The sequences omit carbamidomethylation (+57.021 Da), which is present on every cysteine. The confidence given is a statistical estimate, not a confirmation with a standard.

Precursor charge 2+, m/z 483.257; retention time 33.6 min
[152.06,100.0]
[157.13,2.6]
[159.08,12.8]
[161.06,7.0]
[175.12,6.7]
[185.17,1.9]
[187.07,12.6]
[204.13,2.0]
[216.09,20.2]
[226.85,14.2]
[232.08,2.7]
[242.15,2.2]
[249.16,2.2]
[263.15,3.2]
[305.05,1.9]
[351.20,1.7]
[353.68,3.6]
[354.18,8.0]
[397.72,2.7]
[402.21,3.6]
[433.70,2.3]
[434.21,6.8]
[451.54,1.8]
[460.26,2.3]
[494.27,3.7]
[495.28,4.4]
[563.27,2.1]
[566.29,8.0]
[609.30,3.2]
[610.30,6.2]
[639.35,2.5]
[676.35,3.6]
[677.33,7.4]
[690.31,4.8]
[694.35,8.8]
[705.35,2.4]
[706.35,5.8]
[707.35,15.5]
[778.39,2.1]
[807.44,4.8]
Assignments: 159.08: b2; 351.20: y3; 566.29: y5; 677.33: y6-NH3; 694.35: y6; 807.44: y7
Candidate: SAIQTNGFK
Probability correct: 99%
Molecular formula: C42H68N12O14
Theoretical neutral mass: 964.4978 Da
Bonds covered: 4 of 8
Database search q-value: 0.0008
Protein match: Cold shock-like protein CspE (cspE, P0A974)
Cleavage: one end was not made by the enzyme
Order taken from the database: S1-A2, T5-N6, G7-K9

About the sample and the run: Sampled organism(s): Escherichia coli. Conditions of this sample: material: cells. enzyme=trypsin. The data were collected using HCD fragmentation.